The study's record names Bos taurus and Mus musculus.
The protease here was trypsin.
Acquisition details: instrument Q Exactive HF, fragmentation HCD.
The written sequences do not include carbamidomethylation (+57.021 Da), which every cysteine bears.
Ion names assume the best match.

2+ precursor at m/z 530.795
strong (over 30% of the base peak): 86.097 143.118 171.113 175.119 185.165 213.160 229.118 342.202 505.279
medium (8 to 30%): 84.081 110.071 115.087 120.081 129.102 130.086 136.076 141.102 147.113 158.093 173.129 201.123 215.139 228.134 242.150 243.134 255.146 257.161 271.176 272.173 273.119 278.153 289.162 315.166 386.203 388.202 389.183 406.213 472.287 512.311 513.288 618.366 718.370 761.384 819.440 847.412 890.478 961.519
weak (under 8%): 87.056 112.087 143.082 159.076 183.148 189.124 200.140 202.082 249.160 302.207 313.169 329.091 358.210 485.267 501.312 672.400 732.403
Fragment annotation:
  84.08 immonium K-NH3
  86.10 immonium L/I
  87.06 immonium N
  129.10 y1-H2O
  130.09 y1-NH3
  143.12 a2
  147.11 y1
  171.11 b2
  242.15 b3
  273.12 int ASN
  278.15 y2
  315.17 int SNI
  386.20 int ASNI
  388.20 y3-H2O
  389.18 y3-NH3
  406.21 y3
  505.28 y4
  618.37 y5
  732.40 y6
  819.44 y7
  890.48 y8
  961.52 y9
Possible identities:
1. VAASNIVQMK (99%)
Modifications: none
Theoretical neutral mass: 1059.5747 Da
Matched intensity: 41%
Observed mass: 1059.575 Da
Order taken from the database: none
Probably co-isolated: LVEGCLVGGR [z=2] - y1 175.12, b2 213.16, y3 289.16, b3 342.20, y5 501.31, y7 718.37, y8 847.41